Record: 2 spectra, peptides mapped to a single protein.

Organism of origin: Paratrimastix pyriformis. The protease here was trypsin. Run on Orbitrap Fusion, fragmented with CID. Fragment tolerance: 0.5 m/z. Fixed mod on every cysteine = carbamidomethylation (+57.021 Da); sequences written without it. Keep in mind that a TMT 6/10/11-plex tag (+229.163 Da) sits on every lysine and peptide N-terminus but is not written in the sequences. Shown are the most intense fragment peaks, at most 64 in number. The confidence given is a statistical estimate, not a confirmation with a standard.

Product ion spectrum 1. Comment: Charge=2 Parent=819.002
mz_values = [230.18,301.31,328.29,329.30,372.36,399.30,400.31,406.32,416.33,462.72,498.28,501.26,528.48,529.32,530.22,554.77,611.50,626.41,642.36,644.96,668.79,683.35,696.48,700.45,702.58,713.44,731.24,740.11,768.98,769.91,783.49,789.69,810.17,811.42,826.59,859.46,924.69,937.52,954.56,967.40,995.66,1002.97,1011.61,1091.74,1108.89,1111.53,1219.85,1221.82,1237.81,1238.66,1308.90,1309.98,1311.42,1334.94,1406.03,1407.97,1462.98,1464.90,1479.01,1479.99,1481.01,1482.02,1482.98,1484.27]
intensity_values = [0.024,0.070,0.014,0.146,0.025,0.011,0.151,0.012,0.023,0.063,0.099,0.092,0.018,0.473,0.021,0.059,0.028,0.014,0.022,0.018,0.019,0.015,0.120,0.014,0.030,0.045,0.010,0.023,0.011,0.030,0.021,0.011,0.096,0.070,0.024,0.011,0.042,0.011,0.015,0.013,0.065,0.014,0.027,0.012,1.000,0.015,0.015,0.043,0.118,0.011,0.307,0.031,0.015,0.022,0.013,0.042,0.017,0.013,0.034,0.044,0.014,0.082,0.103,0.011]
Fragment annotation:
  416.33 y(4)
  642.36 y(6)
  713.44 y(7)
  826.59 y(8)
  1011.61 y(10)
  1108.89 y(11)
  1237.81 y(12)
  1308.90 y(13)
  329.30 b(1)
  400.31 b(2)
  811.42 b(6)
  924.69 b(7)
  995.66 b(8)
  1221.82 b(10)
  1334.94 b(11)
  1462.98 b(13)
  696.48 y(7)-NH3
  301.31 a(1)
  372.36 a(2)
  501.26 a(3)
  783.49 a(6)
  529.32 y(5) or b(3)
  810.17 precursor-H2O++
  1238.66 y(12) M+1
  1309.98 y(13) M+1
Likeliest peptide: VAEPGQIAIILAGR
Posterior probability: 99%
Other candidates: none

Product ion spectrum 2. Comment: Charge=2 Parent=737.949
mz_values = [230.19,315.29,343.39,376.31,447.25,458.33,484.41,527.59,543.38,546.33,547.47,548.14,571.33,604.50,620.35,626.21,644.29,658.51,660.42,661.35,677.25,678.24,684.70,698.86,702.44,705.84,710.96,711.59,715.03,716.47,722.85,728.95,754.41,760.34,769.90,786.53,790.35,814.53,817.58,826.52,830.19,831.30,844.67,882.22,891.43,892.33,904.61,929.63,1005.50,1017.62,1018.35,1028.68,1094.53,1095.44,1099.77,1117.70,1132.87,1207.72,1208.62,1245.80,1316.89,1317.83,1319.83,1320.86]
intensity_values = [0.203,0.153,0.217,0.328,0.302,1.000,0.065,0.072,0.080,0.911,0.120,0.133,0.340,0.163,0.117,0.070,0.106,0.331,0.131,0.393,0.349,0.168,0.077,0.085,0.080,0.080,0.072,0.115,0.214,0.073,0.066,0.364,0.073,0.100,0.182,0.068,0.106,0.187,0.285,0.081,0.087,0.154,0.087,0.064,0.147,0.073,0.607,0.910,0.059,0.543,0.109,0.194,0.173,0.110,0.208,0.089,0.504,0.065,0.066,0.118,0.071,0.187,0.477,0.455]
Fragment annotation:
  376.31 y(1)
  447.25 y(2)
  546.33 y(3)
  661.35 y(4)
  760.34 y(5)
  817.58 y(6)
  904.61 y(7)
  1017.62 y(8)
  1132.87 y(9)
  343.39 b(1)
  458.33 b(2)
  571.33 b(3)
  658.51 b(4)
  814.53 b(6)
  929.63 b(7)
  1028.68 b(8)
  1099.77 b(9)
  644.29 y(4)-NH3
  315.29 a(1)
  543.38 a(3)
  786.53 a(6)
  728.95 precursor-H2O++
  547.47 y(3) M+1
Likeliest peptide: IDISGVDVAK
Posterior probability: 99%
Other candidates: none

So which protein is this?
60S ribosomal protein L6-B (PAPYR_9642, A0ABQ8UDH0).

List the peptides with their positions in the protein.
VAEPGQIAIILAGR (2-15), IDISGVDVAK (60-69).

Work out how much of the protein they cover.
The coverage comes to 24 of 145 residues, or 17%.